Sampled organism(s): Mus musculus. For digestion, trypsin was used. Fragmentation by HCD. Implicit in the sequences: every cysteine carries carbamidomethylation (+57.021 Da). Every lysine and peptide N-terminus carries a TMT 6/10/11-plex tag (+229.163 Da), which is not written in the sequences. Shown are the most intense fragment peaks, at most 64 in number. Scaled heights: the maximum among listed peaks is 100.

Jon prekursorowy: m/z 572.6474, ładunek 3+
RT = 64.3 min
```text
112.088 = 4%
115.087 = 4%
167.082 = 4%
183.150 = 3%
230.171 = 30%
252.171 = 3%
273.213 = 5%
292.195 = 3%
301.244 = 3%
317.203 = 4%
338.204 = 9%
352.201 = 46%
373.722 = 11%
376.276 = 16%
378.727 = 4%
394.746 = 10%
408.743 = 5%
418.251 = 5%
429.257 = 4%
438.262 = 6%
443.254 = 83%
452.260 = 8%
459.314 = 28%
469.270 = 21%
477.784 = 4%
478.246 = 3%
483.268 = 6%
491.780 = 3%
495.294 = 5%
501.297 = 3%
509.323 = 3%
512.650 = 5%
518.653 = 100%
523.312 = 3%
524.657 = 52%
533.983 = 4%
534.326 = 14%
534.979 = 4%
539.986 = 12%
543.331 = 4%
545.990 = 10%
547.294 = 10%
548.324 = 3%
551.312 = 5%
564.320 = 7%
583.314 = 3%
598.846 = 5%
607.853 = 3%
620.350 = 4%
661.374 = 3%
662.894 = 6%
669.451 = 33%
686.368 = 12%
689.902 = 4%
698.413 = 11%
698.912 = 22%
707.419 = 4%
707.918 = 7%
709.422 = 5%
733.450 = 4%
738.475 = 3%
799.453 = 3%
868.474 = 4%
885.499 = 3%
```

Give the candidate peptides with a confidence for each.
STERLS(ph)PLM(ox)K (prob. 0.99)

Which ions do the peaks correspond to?
112.088 [imm(R-NH3)] | 230.171 [intact tag] | 317.203 [b1] | 352.201 [b4^2] | 376.276 [y1] | 408.743 [b5^2] | 418.251 [b2] | 443.254 [b6-H3PO4^2] | 459.314 [y2-CH4SO] | 491.780 [b7-H3PO4^2] | 523.312 [y2] | 539.986 [parent-H3PO4^3] | 547.294 [b3] | 548.324 [b8-H3PO4^2] | 551.312 [parent-CH4SO^3] | 669.451 [y4-CH4SO] | 686.368 [b4-NH3] | 733.450 [y4] | 799.453 [b5-NH3] | 885.499 [b6-H3PO4]

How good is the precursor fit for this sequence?
Taking 572.6438 as the calculated m/z, the error equals +6.4 ppm.

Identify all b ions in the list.
b1, b2, b3, b4 and b5.